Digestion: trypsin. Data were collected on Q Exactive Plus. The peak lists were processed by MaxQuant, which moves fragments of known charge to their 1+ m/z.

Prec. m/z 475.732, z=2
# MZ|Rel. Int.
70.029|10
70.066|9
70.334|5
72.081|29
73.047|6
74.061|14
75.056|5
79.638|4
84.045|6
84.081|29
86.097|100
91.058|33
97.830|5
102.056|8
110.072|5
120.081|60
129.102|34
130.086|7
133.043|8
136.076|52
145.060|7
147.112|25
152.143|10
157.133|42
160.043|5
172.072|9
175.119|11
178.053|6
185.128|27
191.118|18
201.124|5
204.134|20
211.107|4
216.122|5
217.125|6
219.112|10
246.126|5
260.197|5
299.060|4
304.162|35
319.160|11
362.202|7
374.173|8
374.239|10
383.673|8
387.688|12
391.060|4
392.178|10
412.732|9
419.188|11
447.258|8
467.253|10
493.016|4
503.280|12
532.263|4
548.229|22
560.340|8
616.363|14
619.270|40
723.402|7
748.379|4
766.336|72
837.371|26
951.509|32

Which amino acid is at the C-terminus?
Arginine, i.e. R.

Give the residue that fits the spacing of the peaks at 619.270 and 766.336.
Observed 147.066, residue mass 147.068, matched to phenylalanine (F).

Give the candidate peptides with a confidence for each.
LAFAEDER, firm, 99%

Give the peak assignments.
ion	m/z
y1	175.119
y2	304.162
y3	419.188
y4	548.229
y5	619.270
y6	766.336
y6^2	383.673
y7	837.371
b2	185.128
a2	157.133
int. AF-CO	191.118
int. AF	219.112
imm. E-H2O	84.045
imm. L/I	86.097
imm. E	102.056
imm. F	120.081